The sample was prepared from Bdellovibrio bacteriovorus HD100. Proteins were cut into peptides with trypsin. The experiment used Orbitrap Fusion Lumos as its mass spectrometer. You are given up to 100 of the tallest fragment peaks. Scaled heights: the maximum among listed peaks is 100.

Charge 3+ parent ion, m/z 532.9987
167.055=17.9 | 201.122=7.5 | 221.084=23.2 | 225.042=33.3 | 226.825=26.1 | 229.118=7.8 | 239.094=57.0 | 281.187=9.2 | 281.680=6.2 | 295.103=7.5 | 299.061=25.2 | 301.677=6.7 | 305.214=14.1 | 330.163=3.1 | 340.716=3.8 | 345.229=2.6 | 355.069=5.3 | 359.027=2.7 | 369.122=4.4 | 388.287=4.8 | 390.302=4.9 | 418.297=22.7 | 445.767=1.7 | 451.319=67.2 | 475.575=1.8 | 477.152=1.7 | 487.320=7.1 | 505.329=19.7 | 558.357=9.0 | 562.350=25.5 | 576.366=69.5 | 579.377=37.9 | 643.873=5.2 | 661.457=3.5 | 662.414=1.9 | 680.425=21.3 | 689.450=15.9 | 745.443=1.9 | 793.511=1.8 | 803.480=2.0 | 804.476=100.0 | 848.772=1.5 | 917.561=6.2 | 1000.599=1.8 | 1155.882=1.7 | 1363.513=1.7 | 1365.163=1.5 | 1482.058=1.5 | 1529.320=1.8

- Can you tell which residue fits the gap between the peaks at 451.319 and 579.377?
  Delta = 128.058; match: glutamine (Q) (residue mass 128.059).

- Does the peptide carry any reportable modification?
  Reportable modification: yes; a TMTpro tag on the N-terminus and a TMTpro tag on K9.

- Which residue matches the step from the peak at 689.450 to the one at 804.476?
  That is a gap of 115.026, so it matches aspartate (D) (residue mass 115.027).

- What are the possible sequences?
  [TMTpro]-ISALDLTQK[TMTpro] [very strong, 99%]

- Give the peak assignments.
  {"LD-CO internal": 201.12, "LD internal": 229.12, "y2-NH3++": 281.68, "intact tag": 305.21, "DLT internal": 330.16, "y3++": 340.72, "a1+": 390.30, "b1+": 418.30, "y5-H2O++": 445.77, "y1+": 451.32, "b2-H2O+": 487.32, "b2+": 505.33, "b3-H2O+": 558.36, "y2-NH3+": 562.35, "b3+": 576.37, "y2+": 579.38, "a4+": 661.46, "y3-H2O+": 662.41, "y3+": 680.43, "b4+": 689.45, "y4+": 793.51, "b5+": 804.48, "b6+": 917.56, "b7-H2O+": 1000.60}

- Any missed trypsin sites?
  Count: 0.